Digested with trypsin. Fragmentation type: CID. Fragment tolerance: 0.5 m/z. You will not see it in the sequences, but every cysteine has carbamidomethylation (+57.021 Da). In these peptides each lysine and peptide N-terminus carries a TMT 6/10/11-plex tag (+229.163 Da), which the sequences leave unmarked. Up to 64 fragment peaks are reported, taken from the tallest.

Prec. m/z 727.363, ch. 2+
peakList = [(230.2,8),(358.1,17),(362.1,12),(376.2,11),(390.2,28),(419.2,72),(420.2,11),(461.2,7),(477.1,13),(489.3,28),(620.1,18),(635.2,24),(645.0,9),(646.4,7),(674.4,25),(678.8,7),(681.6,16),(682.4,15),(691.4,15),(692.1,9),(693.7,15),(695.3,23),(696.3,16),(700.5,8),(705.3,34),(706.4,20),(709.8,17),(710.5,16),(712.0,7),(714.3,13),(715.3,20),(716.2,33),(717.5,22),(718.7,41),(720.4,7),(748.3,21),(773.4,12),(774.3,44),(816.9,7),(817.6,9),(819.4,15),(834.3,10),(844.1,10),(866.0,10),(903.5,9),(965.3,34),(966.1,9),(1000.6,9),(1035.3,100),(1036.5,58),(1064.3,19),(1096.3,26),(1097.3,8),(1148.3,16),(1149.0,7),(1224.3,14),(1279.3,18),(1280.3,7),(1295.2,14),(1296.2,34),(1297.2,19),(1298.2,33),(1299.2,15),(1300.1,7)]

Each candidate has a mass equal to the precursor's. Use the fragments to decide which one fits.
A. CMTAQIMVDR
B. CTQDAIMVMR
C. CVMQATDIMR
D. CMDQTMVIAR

Answer: C (CVMQATDIMR).

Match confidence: 0.99
Fragment annotation: 419.2 y3, 635.2 y5, 834.3 y7, 965.3 y8, 1064.3 y9, 390.2 b1, 489.3 b2, 620.1 b3, 748.3 b4, 819.4 b5, 1035.3 b7, 1148.3 b8, 903.5 b6-NH3, 362.1 a1, 461.2 a2, 720.4 a4, 718.7 precursor-H2O^2, 420.2 y3+i